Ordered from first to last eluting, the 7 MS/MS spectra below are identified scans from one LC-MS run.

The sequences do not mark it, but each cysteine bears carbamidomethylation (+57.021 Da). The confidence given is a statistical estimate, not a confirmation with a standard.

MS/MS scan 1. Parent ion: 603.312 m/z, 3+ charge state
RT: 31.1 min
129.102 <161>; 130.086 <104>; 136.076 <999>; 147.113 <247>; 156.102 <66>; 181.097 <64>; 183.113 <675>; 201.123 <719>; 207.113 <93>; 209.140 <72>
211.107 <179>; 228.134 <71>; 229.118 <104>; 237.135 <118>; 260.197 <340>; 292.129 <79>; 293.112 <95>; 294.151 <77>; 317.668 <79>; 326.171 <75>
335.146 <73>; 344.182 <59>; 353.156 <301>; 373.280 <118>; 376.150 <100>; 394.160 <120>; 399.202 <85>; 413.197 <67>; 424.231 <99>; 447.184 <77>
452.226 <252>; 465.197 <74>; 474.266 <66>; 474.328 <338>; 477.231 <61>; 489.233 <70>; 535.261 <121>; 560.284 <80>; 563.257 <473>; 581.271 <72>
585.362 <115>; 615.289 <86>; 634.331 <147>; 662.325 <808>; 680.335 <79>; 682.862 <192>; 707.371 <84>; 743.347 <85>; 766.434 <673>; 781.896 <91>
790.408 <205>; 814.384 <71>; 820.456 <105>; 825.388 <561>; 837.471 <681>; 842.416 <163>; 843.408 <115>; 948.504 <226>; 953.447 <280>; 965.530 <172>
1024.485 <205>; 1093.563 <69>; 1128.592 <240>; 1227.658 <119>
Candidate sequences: {"EVSQHVYQAYETILK": "almost certain, 99%"}
Ion assignments:
* 129.102 = y1-H2O
* 130.086 = y1-NH3
* 136.076 = Y immonium
* 147.113 = y1
* 201.123 = a2
* 209.140 = int HV-CO
* 211.107 = b2-H2O
* 229.118 = b2
* 237.135 = int HV
* 260.197 = y2
* 292.129 = int YQ
* 293.112 = int YE
* 326.171 = int ETI-H2O
* 335.146 = int SQH-H2O
* 344.182 = int ETI
* 353.156 = int SQH
* 373.280 = y3
* 376.150 = int YET-H2O
* 394.160 = int YET
* 413.197 = b7-H2O^2
* 452.226 = int VSQH
* 465.197 = int AYET
* 474.266 = y8-H2O^2
* 474.328 = y4
* 477.231 = b8-H2O^2
* 563.257 = b5-H2O
* 581.271 = b5
* 585.362 = y5-H2O
* 662.325 = b6-H2O
* 680.335 = b6
* 682.862 = y11^2
* 766.434 = y6
* 781.896 = y13-NH3^2
* 790.408 = y13^2
* 825.388 = b7-H2O
* 837.471 = y7
* 948.504 = y8-NH3
* 953.447 = b8-H2O
* 965.530 = y8
* 1024.485 = b9-H2O
* 1128.592 = y9
* 1227.658 = y10

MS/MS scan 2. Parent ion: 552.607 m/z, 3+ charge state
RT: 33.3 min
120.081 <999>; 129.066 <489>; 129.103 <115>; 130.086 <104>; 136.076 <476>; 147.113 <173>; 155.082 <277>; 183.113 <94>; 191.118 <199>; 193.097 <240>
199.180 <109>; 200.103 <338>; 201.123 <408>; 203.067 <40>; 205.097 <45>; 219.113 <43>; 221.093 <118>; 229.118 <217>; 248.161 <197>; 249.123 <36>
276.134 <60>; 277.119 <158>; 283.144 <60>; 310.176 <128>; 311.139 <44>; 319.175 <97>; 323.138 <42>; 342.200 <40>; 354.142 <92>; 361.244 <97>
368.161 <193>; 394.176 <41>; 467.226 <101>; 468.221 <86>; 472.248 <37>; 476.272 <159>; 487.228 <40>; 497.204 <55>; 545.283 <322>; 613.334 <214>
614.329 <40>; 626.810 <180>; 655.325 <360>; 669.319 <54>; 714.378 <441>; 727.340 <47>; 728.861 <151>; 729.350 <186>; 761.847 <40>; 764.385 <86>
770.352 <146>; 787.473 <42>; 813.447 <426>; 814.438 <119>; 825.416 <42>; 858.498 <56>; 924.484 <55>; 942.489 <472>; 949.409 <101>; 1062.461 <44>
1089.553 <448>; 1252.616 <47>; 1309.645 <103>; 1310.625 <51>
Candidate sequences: {"AGAFGYFEVTHDITK": "almost certain, 99%"}
Ion assignments:
* 120.081 = F immonium
* 129.066 = b2
* 129.103 = y1-H2O
* 130.086 = y1-NH3
* 136.076 = Y immonium
* 147.113 = y1
* 183.113 = int VT-H2O
* 191.118 = int AF-CO
* 193.097 = int GY-CO
* 200.103 = b3
* 201.123 = int VT
* 205.097 = int FG
* 219.113 = int AF
* 221.093 = int GY
* 229.118 = int EV
* 248.161 = y2
* 249.123 = int FE-CO
* 276.134 = int GAF
* 277.119 = int FE
* 283.144 = int YF-CO
* 311.139 = int YF
* 354.142 = int THD
* 361.244 = y3
* 368.161 = int FGY
* 467.226 = int EVTH
* 476.272 = y4
* 497.204 = int GYFE
* 545.283 = y9^2
* 613.334 = y5
* 626.810 = y10^2
* 655.325 = y11^2
* 714.378 = y6
* 728.861 = y12^2
* 764.385 = y13^2
* 813.447 = y7
* 924.484 = y8-H2O
* 942.489 = y8
* 1089.553 = y9
* 1252.616 = y10
* 1309.645 = y11

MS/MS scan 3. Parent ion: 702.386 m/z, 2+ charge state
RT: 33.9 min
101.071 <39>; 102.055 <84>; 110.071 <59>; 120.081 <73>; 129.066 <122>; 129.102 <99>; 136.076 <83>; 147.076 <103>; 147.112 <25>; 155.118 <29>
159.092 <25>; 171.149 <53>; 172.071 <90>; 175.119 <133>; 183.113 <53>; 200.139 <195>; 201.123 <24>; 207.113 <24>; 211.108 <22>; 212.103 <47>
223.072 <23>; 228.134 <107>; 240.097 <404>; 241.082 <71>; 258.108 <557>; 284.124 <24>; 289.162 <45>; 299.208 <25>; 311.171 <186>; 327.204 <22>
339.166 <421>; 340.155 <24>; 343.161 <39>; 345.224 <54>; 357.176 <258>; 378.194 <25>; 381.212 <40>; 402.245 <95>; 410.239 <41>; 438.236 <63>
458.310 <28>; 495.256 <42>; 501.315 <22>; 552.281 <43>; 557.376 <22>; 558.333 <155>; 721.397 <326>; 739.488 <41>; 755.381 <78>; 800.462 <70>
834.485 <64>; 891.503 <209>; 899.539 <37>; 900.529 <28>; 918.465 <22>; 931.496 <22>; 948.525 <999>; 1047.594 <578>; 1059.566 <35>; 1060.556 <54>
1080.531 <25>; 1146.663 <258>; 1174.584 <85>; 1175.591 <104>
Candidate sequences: {"EQVVGGIYGVLNR": "almost certain, 99%"}
Ion assignments:
* 101.071 = Q immonium
* 102.055 = a1
* 136.076 = Y immonium
* 175.119 = y1
* 200.139 = int QV-CO
* 228.134 = int QV
* 240.097 = b2-H2O
* 241.082 = b2-NH3
* 258.108 = b2
* 289.162 = y2
* 327.204 = int QVV
* 339.166 = b3-H2O
* 357.176 = b3
* 402.245 = y3
* 438.236 = b4-H2O
* 495.256 = b5-H2O
* 501.315 = y4
* 552.281 = b6-H2O
* 558.333 = y5
* 721.397 = y6
* 834.485 = y7
* 891.503 = y8
* 931.496 = y9-NH3
* 948.525 = y9
* 1047.594 = y10
* 1146.663 = y11

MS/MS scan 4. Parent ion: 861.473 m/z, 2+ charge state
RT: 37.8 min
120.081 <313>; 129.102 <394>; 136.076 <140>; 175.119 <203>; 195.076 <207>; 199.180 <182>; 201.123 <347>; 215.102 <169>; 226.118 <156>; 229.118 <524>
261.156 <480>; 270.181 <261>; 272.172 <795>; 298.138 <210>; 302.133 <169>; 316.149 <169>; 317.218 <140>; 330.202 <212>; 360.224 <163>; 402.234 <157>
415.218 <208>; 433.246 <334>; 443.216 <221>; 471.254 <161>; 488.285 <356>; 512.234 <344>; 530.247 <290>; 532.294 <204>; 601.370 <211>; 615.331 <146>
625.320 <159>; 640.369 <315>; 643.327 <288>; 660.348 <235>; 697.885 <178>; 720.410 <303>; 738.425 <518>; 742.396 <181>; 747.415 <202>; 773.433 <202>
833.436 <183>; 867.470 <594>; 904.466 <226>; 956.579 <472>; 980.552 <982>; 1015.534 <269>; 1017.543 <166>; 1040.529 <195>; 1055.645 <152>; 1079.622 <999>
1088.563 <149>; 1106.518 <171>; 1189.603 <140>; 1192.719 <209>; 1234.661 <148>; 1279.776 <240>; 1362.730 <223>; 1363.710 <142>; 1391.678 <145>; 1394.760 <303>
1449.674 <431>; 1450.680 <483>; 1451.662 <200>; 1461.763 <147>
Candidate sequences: {"LDVDSLVIEHIQVNK": "almost certain, 99%"}
Ion assignments:
* 129.102 = y1-H2O
* 201.123 = a2
* 215.102 = int DV
* 229.118 = b2
* 261.156 = y2
* 298.138 = int DSL-H2O
* 302.133 = int VDS
* 316.149 = int DSL
* 360.224 = y3
* 415.218 = a4
* 443.216 = b4
* 471.254 = y4-NH3
* 488.285 = y4
* 512.234 = b5-H2O
* 530.247 = b5
* 601.370 = y5
* 615.331 = a6
* 625.320 = b6-H2O
* 640.369 = y11^2
* 643.327 = b6
* 697.885 = y12^2
* 738.425 = y6
* 742.396 = b7
* 747.415 = y13^2
* 867.470 = y7
* 980.552 = y8
* 1079.622 = y9
* 1192.719 = y10
* 1234.661 = b11
* 1362.730 = b12
* 1394.760 = y12

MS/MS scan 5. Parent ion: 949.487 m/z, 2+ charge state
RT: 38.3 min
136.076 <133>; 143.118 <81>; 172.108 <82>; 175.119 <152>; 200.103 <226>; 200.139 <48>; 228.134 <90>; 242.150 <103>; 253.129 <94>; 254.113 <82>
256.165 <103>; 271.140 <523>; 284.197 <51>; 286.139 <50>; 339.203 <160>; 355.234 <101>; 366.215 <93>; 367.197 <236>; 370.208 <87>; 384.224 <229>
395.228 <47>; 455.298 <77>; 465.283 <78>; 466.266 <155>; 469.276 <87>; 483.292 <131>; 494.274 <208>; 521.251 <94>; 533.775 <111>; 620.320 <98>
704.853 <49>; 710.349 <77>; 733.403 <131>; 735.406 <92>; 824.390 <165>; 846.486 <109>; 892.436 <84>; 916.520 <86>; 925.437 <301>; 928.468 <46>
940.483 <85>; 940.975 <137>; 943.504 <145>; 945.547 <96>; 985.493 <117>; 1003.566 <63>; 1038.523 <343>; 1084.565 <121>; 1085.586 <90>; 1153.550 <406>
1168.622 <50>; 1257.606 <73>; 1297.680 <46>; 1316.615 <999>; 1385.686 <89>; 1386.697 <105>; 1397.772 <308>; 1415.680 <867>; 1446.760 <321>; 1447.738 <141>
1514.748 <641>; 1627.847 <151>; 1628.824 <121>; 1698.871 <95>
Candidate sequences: {"QAAIVVYDITNTDTFAR": "almost certain, 99%"}
Ion assignments:
* 136.076 = Y immonium
* 172.108 = a2
* 175.119 = y1
* 200.103 = b2
* 253.129 = b3-H2O
* 254.113 = b3-NH3
* 256.165 = int AAI
* 271.140 = b3
* 284.197 = int AIV
* 355.234 = int AAIV
* 366.215 = b4-H2O
* 367.197 = b4-NH3
* 384.224 = b4
* 455.298 = a5
* 465.283 = b5-H2O
* 466.266 = b5-NH3
* 483.292 = b5
* 494.274 = y4
* 710.349 = y6
* 824.390 = y7
* 925.437 = y8
* 940.483 = prec-H2O^2
* 940.975 = prec-NH3^2
* 1038.523 = y9
* 1153.550 = y10
* 1316.615 = y11
* 1386.697 = b13-H2O
* 1415.680 = y12
* 1514.748 = y13
* 1627.847 = y14
* 1698.871 = y15

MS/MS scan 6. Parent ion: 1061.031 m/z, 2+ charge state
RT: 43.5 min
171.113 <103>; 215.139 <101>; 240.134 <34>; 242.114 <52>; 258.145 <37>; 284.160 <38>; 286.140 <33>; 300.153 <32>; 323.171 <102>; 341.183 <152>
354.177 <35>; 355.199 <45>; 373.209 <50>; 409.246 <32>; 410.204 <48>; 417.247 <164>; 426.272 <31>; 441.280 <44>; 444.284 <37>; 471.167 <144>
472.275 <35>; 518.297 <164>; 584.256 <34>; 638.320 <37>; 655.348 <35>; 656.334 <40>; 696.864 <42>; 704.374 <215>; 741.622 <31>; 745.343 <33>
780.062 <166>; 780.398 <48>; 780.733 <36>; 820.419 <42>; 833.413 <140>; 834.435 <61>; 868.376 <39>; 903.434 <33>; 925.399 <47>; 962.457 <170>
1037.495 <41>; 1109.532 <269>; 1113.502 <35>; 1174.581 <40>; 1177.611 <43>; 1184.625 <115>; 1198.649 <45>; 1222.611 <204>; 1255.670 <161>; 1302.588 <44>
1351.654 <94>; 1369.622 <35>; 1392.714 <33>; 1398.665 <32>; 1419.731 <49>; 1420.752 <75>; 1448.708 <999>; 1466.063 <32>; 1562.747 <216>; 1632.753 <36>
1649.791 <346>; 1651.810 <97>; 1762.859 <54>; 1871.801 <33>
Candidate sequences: {"VASTLSNPELFEEWTGNVK": "almost certain, 99%"}
Ion assignments:
* 171.113 = b2
* 215.139 = int TL
* 240.134 = b3-H2O
* 258.145 = b3
* 341.183 = b4-H2O
* 373.209 = int ASTL
* 417.247 = y4
* 444.284 = a5
* 472.275 = b5
* 518.297 = y5
* 655.348 = b7-H2O
* 656.334 = b7-NH3
* 704.374 = y6
* 745.343 = int PELFEE
* 833.413 = y7
* 962.457 = y8
* 1109.532 = y9
* 1222.611 = y10
* 1351.654 = y11
* 1448.708 = y12
* 1562.747 = y13
* 1632.753 = y14-NH3
* 1649.791 = y14
* 1762.859 = y15

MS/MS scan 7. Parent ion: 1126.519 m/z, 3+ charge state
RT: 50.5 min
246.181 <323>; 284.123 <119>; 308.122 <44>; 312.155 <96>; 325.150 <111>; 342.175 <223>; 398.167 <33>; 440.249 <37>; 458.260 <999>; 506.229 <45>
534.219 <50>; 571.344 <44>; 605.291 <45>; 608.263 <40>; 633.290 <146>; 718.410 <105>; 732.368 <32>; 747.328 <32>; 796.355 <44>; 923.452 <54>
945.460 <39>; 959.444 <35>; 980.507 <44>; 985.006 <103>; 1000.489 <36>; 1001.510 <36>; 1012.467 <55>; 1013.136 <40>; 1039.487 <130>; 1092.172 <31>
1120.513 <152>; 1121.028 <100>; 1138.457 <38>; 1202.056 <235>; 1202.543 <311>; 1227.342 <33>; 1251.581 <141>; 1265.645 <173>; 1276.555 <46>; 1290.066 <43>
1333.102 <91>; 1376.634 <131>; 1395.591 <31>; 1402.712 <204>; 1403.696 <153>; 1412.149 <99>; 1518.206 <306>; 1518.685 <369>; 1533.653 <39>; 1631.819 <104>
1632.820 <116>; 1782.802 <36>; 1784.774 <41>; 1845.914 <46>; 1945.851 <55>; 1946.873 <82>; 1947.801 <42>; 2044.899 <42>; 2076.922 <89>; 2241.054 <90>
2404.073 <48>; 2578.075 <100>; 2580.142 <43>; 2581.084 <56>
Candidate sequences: {"NLNPDASYVYYCANETVHGVEFDFIPDVK picked at isotope +1": "highly likely, 90%"}
Ion assignments:
* 246.181 = y2
* 284.123 = int PDA
* 312.155 = int PDV
* 325.150 = b3-NH3
* 342.175 = b3
* 398.167 = int NPDA
* 440.249 = y4-H2O
* 458.260 = y4
* 534.219 = int PDASY
* 571.344 = y5
* 608.263 = b6-NH3
* 633.290 = int PDASYV
* 718.410 = y6
* 923.452 = y16^2
* 980.507 = y8
* 1012.467 = y26^3
* 1120.513 = y19^2
* 1202.056 = y20^2
* 1251.581 = y21^2
* 1265.645 = y11
* 1333.102 = y22^2
* 1376.634 = y23^2
* 1402.712 = y12
* 1412.149 = y24^2
* 1518.206 = y26^2
* 1845.914 = y16

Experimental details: The sample was taken from Homo sapiens. Sample conditions: run type: fraction series; strain: Hep3B; material: cells; health: hepatocellular carcinoma; method: Q Exactive, data-dependent LC-MS/MS; fraction: fraction 8. Fragment ions were generated by HCD.